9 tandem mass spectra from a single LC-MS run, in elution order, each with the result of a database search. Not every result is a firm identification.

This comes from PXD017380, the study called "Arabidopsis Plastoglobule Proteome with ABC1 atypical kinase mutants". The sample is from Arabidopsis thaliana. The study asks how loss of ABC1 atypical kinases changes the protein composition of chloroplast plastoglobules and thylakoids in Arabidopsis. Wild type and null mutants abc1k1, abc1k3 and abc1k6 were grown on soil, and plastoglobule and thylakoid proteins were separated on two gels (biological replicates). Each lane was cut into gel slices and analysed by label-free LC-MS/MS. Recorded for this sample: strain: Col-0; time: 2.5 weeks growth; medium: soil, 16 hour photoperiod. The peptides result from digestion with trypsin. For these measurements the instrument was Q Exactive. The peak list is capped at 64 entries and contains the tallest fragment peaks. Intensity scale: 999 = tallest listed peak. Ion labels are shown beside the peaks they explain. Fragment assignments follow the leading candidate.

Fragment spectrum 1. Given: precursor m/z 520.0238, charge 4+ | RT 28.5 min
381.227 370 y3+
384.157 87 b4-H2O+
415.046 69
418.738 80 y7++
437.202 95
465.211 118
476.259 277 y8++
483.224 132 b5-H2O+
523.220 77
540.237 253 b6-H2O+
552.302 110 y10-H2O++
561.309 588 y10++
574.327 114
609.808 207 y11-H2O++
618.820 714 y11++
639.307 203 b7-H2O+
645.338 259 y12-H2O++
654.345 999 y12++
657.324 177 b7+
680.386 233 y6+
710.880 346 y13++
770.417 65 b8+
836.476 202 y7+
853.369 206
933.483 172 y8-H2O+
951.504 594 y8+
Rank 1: EGQSVGVIADGIDK[+27.9949]NGKPHK - 40%

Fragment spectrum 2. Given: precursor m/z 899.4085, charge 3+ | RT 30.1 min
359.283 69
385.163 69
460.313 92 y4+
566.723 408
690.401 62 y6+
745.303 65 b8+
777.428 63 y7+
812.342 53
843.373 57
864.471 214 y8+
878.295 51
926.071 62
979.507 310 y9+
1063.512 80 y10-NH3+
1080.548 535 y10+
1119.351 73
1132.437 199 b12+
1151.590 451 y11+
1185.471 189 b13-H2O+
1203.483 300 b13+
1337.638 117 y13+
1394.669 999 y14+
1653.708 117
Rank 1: SPAESSS[+27.9949]ASENGAVGGEATDSSTETVIK - 5%; S[+27.9949]PAESSSASENGAVGGEATDSSTETVIK - 5%; SPAES[+27.9949]SSASENGAVGGEATDSSTETVIK - 5%; SPAESS[+27.9949]SASENGAVGGEATDSSTETVIK - 5%

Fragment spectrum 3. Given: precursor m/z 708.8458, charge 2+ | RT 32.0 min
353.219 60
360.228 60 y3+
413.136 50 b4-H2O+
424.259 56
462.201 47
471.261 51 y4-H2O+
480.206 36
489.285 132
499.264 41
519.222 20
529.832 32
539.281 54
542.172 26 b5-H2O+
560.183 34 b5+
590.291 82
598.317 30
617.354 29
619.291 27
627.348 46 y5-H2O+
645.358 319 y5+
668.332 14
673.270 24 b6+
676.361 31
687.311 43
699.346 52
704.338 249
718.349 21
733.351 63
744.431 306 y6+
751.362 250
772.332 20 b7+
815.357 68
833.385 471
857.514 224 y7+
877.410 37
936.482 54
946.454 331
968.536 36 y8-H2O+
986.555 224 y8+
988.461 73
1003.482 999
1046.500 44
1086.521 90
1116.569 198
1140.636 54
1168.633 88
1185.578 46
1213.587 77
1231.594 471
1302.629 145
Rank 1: GDEEELVK[+27.9949]ENVK - 40%

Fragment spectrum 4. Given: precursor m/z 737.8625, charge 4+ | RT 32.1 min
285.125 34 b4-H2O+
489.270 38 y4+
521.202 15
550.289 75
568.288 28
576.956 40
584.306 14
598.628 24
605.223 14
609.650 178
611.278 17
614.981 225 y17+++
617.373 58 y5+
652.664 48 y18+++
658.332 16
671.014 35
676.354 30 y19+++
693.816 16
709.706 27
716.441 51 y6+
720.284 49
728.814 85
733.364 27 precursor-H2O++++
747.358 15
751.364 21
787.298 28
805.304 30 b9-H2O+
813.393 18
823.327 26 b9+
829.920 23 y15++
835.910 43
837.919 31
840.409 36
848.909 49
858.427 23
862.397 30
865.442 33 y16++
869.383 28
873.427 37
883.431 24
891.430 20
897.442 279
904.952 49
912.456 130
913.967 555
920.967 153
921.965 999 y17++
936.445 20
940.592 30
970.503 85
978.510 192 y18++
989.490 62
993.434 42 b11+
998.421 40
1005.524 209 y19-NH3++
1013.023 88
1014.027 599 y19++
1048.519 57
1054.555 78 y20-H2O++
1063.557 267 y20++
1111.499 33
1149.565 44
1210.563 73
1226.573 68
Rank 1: GGSTGYDNAVALP[+15.9949]AGGRGDEEELVKENVK - 35%

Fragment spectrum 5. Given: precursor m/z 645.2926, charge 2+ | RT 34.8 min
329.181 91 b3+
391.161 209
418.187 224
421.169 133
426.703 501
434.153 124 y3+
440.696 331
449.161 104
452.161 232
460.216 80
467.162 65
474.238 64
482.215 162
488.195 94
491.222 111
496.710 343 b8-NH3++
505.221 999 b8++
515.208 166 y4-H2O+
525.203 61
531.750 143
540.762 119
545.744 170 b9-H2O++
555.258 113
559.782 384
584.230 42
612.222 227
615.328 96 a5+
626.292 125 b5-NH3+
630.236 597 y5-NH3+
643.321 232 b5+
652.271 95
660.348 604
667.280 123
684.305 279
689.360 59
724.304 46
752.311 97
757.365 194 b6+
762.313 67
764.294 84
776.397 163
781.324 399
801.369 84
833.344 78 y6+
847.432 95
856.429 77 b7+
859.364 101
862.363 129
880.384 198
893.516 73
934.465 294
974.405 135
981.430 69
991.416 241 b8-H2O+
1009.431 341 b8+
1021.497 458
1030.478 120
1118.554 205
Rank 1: KAEQWNVEVY with an aluminium ion in place of three protons (+23.958 Da); the site is not settled - 90%

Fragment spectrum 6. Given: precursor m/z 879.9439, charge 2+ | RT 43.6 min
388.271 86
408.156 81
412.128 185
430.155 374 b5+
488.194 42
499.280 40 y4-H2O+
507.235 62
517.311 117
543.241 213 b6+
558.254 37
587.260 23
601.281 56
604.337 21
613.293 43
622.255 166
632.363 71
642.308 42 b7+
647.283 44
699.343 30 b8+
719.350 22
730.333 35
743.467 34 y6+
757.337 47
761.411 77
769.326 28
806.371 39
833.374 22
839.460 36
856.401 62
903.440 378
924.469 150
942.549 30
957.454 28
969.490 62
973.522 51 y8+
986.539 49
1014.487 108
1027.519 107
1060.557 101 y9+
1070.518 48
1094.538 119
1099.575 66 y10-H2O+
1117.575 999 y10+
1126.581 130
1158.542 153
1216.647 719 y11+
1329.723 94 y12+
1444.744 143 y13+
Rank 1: [+27.9949]-SAGADIVGSDDLIEQIK - 30%; S[+27.9949]AGADIVGSDDLIEQIK - 10%

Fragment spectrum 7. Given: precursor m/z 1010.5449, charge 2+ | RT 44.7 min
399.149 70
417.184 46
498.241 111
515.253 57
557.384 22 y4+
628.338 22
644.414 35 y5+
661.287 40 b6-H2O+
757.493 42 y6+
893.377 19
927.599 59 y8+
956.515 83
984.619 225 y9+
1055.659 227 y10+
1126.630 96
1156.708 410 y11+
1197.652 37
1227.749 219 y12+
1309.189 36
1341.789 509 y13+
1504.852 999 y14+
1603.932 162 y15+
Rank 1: SNNTVYNATAGGIISK[+27.9949]ILR - 85%
Chemical formula: C87H146N26O29
Theoretical neutral mass: 2019.0749 Da
Precursor mass error: +0.2 ppm
Residues the ladder does not order: S1-T4, G12-I13, K16-R19

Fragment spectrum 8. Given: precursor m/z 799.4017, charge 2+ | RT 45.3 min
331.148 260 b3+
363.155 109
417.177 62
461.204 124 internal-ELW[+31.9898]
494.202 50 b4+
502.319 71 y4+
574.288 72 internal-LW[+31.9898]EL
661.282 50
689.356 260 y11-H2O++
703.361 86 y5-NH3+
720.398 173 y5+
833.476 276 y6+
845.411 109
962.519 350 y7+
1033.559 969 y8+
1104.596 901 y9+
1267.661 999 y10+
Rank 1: MAQYAAELW[+31.9898]ELLK - 90%
Chemical formula: C73H112N16O22S
Theoretical neutral mass: 1596.7858 Da
Precursor mass error: +1.9 ppm
Residues the ladder does not order: M1-Q3, E10-K13

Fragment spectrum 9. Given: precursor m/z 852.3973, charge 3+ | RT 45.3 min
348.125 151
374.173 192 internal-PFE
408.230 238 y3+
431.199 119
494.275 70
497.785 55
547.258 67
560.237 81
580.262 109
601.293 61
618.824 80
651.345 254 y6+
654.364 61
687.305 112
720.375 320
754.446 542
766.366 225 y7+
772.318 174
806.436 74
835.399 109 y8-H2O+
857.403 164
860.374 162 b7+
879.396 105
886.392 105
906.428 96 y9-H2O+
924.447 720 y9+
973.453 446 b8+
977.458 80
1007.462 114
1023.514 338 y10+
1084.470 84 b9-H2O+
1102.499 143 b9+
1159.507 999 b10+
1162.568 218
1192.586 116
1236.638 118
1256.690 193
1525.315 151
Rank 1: LTYTLDEIEGPFEVASDGSVNFK with an aluminium ion in place of three protons (+23.958 Da) (unlocalised) - 40%